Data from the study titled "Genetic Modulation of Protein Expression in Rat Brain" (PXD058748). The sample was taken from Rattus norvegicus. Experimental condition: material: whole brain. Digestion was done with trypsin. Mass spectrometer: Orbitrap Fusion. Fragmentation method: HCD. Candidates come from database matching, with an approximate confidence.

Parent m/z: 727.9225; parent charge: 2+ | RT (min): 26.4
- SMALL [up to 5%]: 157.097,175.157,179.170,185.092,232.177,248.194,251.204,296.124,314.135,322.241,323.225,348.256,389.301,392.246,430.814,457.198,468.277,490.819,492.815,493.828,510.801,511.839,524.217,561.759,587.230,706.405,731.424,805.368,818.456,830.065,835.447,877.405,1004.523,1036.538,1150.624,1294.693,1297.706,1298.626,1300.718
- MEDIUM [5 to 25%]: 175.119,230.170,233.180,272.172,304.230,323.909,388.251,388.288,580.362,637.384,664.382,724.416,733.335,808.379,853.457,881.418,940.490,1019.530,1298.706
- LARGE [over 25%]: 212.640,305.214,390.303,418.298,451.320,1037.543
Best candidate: (+304.21)-IPSESGEK(+304.21)
Chance of being right: 0.99
Mods: a TMTpro tag on the N-terminus and a TMTpro tag on K8 | Molecular formula: C51[13C]14H109N11[15N]4O21 | Matched intensity: 67% | Protein: Oxysterol-binding protein (Osbp2, D3ZHG4) | Neutral mass: 1453.830 Da
Labelled peaks: {"y1": 451.320, "y2": 580.362, "y3": 637.384, "y4": 724.416, "y5": 853.457, "y6": 940.490, "y7": 1037.543, "b1": 418.298, "b4": 731.424, "b5": 818.456, "b7": 1004.523, "y4-H2O": 706.405, "y5-H2O": 835.447, "y7-H2O": 1019.530, "a1": 390.303, "int. PS-CO": 157.097, "int. PS": 185.092, "int. PSE-H2O": 296.124, "int. PSE": 314.135, "int. PSESGE": 587.230, "whole tag": 305.214}